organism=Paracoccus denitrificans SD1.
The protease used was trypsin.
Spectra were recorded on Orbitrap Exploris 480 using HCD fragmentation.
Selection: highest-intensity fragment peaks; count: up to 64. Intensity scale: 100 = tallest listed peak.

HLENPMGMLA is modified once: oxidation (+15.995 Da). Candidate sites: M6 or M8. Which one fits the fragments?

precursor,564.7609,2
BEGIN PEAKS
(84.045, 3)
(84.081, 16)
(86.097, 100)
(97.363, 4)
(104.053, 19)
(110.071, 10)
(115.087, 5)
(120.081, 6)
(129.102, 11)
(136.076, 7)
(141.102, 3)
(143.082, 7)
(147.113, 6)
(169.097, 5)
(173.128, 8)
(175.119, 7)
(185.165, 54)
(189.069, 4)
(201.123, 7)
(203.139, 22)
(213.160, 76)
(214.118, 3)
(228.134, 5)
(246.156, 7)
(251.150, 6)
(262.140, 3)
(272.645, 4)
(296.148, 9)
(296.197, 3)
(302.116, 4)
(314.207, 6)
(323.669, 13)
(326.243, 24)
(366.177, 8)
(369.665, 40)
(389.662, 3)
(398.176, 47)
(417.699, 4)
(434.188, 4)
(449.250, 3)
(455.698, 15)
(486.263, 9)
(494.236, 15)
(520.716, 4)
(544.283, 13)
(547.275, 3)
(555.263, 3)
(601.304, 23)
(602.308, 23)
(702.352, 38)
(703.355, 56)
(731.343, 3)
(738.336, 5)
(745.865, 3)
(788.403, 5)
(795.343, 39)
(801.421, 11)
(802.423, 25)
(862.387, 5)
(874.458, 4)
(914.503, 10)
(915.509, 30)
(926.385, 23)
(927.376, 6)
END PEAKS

It is on M6, making the peptide HLENPM[Oxidation]GMLA. The signal assigned to b6++ at 369.665, b7++ at 398.176 and b7+ at 795.343 is compatible with M6 and not with M8.

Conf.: firm
Matched peaks: 84.045: imm. E-H2O; 86.097: imm. L/I; 104.053: imm. M; 110.071: imm. H; 203.139: y2+; 251.150: b2+; 296.148: b5++; 302.116: int. PM[Oxidation]G; 369.665: b6++; 389.662: b7-NH3++; 398.176: b7++; 494.236: b4+; 731.343: b7-CH4SO+; 795.343: b7+; 862.387: b8-CH4SO+; 926.385: b8+
Likely interfering peptide: LVLVTGPSGAGR, charge 2, m/z 563.83; its peaks: 175.119: y1+; 213.160: b2+; 326.243: b3+; 544.283: y6+; 601.304: y7+; 702.352: y8+; 801.421: y9+; 914.503: y10+